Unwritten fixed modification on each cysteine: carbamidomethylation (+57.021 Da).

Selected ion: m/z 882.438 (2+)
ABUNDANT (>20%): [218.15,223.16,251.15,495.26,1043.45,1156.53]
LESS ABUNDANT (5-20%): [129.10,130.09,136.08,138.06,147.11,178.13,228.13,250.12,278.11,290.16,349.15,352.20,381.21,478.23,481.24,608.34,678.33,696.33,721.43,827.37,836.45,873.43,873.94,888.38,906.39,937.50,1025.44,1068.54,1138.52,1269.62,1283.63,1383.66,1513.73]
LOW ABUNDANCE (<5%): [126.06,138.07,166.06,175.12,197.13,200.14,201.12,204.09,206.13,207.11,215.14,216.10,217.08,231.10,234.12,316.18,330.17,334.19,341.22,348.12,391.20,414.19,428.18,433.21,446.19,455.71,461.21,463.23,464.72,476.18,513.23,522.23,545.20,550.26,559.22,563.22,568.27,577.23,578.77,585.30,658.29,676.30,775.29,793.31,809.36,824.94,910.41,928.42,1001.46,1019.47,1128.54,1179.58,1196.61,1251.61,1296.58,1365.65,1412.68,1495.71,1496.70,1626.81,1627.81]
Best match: HLTESQMTDLINYAK [very high]
Share of listed intensity explained: 86%; Cleavages seen: 14 of 14; Observed mass: 1762.861 Da
Fragment annotation:
251.15,b(2)
223.16,a(2)
1043.45,b(9)
495.26,y(4)
1156.53,b(10)
218.15,y(2)
136.08,imm(Y)
1513.73,y(13)
381.21,y(3)
696.33,b(6)
147.11,y(1)
608.34,y(5)
721.43,y(6)
129.10,y(1)-H2O
352.20,b(3)
937.50,y(8)
481.24,b(4)
827.37,b(7)
1269.62,b(11)
478.23,y(4)-NH3
1383.66,b(12)
1283.63,y(11)
278.11,internal NY
1068.54,y(9)
130.09,y(1)-NH3
1025.44,b(9)-H2O
873.94,prec-H2O++ isotope
1138.52,b(10)-H2O
250.12,internal NY-CO
836.45,y(7)
349.15,internal NYA
678.33,b(6)-H2O
873.43,prec-H2O++
228.13,internal IN
568.27,b(5)
1412.68,y(12)
463.23,b(4)-H2O
1128.54,a(10)
513.23,b(9)-H2O++
200.14,y(2)-H2O
1627.81,y(14) isotope
928.42,b(8)
522.23,b(9)++
550.26,b(5)-H2O
1626.81,y(14)
578.77,b(10)++
215.14,internal LT
461.21,internal MTDL
391.20,internal INY
1251.61,b(11)-H2O
455.71,b(8)-H2O++
216.10,internal SQ
330.17,internal TDL
1496.70,y(13)-NH3
348.12,internal MTD
910.41,b(8)-H2O
341.22,internal LIN
231.10,internal TE
201.12,y(2)-NH3
1196.61,y(10)
217.08,internal ES
414.19,b(7)++
446.19,internal TESQ
1365.65,b(12)-H2O
809.36,b(7)-H2O
476.18,internal ESQM
197.13,internal LT-H2O
1179.58,y(10)-NH3
1495.71,y(13)-H2O
334.19,b(3)-H2O
464.72,b(8)++

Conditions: Cleavage enzyme: trypsin. Run on Orbitrap Fusion Lumos, fragmented with HCD.